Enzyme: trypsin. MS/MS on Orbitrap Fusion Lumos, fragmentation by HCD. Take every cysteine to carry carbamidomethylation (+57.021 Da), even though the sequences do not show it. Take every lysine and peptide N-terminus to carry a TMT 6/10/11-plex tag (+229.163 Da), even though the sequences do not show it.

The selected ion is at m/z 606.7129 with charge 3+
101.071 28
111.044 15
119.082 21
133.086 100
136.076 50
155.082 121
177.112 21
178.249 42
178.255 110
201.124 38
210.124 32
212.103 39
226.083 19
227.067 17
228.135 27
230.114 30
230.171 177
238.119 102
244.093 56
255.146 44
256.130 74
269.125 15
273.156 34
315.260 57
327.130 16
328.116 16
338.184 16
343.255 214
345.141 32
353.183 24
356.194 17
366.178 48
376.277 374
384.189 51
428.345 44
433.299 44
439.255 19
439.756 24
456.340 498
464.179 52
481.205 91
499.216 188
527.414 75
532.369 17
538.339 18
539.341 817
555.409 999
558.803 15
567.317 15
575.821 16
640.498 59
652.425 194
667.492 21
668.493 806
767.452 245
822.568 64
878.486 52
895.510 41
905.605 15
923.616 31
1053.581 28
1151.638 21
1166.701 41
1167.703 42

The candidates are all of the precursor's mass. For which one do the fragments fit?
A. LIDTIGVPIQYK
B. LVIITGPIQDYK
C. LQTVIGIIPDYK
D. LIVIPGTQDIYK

D - LIVIPGTQDIYK. How many b and y ions does each candidate match? 4 for A, 8 for B, 3 for C and 14 for D.

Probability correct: 99%
Peaks accounted for:
mz,ion
376.28,y1
539.34,y2
652.43,y3
767.45,y4
895.51,y5
1053.58,y7
575.82,y8++
343.26,b1
456.34,b2
555.41,b3
668.49,b4
822.57,b6
923.62,b7
1166.70,b9
878.49,y5-NH3
439.26,y5-H2O++
905.61,b7-H2O
315.26,a1
428.35,a2
527.41,a3
640.50,a4
155.08,int. PG
212.10,int. TQ-H2O
230.11,int. TQ
238.12,int. PGT-H2O
244.09,int. QD
256.13,int. PGT
327.13,int. TQD-H2O
345.14,int. TQD
384.19,int. PGTQ
499.22,int. PGTQD
101.07,immonium Q
136.08,immonium Y
230.17,intact tag
1167.70,b9 iso1